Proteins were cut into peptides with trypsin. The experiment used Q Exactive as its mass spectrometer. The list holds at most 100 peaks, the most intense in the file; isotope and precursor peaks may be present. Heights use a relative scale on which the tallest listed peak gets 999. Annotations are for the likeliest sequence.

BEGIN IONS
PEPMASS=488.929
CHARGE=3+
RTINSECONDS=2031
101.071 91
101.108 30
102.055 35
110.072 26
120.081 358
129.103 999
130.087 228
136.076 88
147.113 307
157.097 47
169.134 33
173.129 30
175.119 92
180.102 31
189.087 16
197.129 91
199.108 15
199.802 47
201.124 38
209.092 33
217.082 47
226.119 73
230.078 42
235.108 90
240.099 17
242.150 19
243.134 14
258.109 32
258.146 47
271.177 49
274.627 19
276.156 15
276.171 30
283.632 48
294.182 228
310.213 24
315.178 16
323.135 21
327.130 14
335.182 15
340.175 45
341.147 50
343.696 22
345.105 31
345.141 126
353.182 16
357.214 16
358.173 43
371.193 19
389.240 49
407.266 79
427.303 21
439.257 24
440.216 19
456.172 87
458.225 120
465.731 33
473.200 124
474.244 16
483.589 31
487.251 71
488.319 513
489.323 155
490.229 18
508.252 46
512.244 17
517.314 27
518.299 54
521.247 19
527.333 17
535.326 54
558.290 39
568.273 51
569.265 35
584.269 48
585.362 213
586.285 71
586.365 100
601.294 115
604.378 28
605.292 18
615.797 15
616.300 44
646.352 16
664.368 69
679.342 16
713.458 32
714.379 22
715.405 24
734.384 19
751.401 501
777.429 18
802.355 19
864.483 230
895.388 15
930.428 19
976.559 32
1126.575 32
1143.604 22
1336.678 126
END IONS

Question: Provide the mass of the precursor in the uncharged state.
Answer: (m/z − 1.00728) × 3 = 1463.765 Da.

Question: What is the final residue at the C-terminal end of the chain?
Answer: Lysine [K].

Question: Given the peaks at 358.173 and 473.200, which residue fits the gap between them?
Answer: The two peaks differ by 115.027; this matches aspartate (D), residue mass 115.027.

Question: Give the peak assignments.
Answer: 147.11 (y1 +K); 294.18 (y2 +F); 407.27 (y3 +L); 535.33 (y4 +Q); 664.37 (y5 +E); 751.40 (y6 +S); 864.48 (y7 +L); 1336.68 (y11); 358.17 (b3 +KND); 473.20 (b4 +D); 601.29 (b5 +K); 714.38 (b6 +L); 465.73 (b8^2 +SE); 129.10 (y1-H2O); 130.09 (y1-NH3); 276.17 (y2-H2O); 517.31 (y4-H2O); 518.30 (y4-NH3); 646.35 (y5-H2O); 226.12 (b2-NH3); 341.15 (b3-NH3); 456.17 (b4-NH3); 584.27 (b5-NH3); 521.25 (b9-NH3^2); 101.11 (a1); 173.13 (internal LS-CO); 189.09 (internal SE-CO); 201.12 (internal LS); 217.08 (internal SE); 230.08 (internal ND); 240.10 (internal EQ-H2O); 242.15 (internal QL); 258.11 (internal EQ); 327.13 (internal SEQ-H2O); 345.11 (internal NDD); 345.14 (internal SEQ); 353.18 (internal EQL-H2O); 357.21 (internal DKL); 371.19 (internal EQL); 458.23 (internal LSEQ); 101.07 (Imm-Q); 102.06 (Imm-E); 120.08 (Imm-F)

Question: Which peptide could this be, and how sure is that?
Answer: KNDDKLSEQLFK (near certain)

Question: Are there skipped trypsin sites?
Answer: The count is 2, after K1 and K5.

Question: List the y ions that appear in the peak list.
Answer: y1, y2, y3, y4, y5, y6, y7 and y11.